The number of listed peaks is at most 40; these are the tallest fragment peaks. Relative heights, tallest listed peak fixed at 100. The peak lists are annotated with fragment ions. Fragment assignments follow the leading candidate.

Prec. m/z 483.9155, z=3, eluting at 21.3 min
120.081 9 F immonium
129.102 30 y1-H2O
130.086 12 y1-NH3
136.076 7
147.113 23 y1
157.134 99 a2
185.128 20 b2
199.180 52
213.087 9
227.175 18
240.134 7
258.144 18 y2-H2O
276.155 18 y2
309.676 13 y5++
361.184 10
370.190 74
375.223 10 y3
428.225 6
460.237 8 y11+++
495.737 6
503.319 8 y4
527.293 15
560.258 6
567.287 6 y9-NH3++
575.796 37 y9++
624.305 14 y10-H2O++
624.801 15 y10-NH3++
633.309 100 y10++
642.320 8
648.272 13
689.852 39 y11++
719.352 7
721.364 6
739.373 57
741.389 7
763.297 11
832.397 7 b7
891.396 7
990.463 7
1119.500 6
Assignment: ALDNRFDDKVEK
Confidence: confident, 99%
Modified residues: none | Precursor mass error: -0.9 ppm | Cleavages seen: 8 of 11 | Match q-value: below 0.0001 | Source protein: DNA-directed RNA polymerase subunit beta (rpoB, A1B015) | Taxon: Paracoccus denitrificans | Observed mass: 1448.725 Da | Stretches of unproven order: N4-D7
Probable second peptide in the scan: ILPDVGSHK, 2+, precursor 483.27. Ions: b2 227.175, y4 428.225, y5 527.293, y6 642.320, y7 739.373

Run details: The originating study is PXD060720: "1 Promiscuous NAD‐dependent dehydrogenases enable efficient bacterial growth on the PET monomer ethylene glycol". Sample source (organism): Paracoccus denitrificans SD1. The sample: material: cells. Cleaved with trypsin. Data were collected with HCD fragmentation on Orbitrap Exploris 480.